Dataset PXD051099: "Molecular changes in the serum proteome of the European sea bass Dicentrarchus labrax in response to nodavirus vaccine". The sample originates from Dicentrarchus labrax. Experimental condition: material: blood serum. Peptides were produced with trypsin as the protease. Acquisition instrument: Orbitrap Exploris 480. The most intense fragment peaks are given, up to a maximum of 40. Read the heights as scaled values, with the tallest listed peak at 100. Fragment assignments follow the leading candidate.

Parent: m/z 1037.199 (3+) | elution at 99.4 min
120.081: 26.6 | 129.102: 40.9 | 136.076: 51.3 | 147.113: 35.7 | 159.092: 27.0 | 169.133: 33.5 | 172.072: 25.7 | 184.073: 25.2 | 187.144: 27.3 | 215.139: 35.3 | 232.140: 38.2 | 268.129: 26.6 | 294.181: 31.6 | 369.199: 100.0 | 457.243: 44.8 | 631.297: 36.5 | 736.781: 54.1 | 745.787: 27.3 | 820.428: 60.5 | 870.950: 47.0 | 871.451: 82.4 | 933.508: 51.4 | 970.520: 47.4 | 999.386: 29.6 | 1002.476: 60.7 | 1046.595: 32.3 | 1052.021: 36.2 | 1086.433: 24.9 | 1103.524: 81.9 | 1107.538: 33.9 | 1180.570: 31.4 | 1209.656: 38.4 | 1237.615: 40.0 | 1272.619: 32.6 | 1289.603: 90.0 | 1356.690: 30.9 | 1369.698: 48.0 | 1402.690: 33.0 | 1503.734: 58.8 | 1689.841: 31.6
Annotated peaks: 120.081 immonium F, 129.102 y1-H2O, 136.076 immonium Y, 147.113 y1, 294.181 y2, 457.243 y3, 820.428 y6, 870.950 y14²⁺, 871.451 b8, 933.508 y7, 970.520 b9, 1046.595 y8, 1209.656 y9, 1356.690 y10, 1369.698 b13
Likeliest peptide: TNGKIDELVGNLDPSTVM[Oxidation]YLISYIYFK (prob. 90%)
Formula: C143H221N31O44S
Intensity explained: 39%
Bond coverage: 11 of 26
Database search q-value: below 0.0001
Species: Dicentrarchus labrax
Neutral mass: 3108.575 Da